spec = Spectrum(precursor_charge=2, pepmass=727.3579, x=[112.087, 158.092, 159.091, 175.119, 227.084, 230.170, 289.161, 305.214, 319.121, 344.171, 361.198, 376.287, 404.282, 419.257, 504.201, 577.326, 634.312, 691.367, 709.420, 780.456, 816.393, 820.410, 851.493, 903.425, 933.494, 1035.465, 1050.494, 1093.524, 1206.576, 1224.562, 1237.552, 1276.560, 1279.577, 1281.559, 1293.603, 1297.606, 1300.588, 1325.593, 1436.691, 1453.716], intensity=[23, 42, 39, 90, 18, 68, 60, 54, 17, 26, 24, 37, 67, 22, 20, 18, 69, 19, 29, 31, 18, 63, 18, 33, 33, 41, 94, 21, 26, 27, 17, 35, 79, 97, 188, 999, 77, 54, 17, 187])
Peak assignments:
y1 175.119
y2 361.198
y4 634.312
y8 1035.465
b1 419.257
b3 577.326
b4 691.367
b5 820.410
b6 933.494
b7 1093.524
y1-NH3 158.092
y2-NH3 344.171
y3-NH3 504.201
precursor 1453.716
Imm-R-NH3 112.087
Imm-W 159.091
intact tag 305.214
Sequence: (tmtpro)-NGTNELC(cam)WR (confidence 90%)
Calculated mass: 1452.7104 Da
Intensity explained: 27%
Bond coverage: 7 of 8
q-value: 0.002
Order not shown by the fragments: G2-T3

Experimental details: The peptides result from digestion with trypsin. The mass spectrometer was Orbitrap Exploris 480. Multiply charged fragments may be listed at their singly charged m/z, since the data were charge-deconvoluted.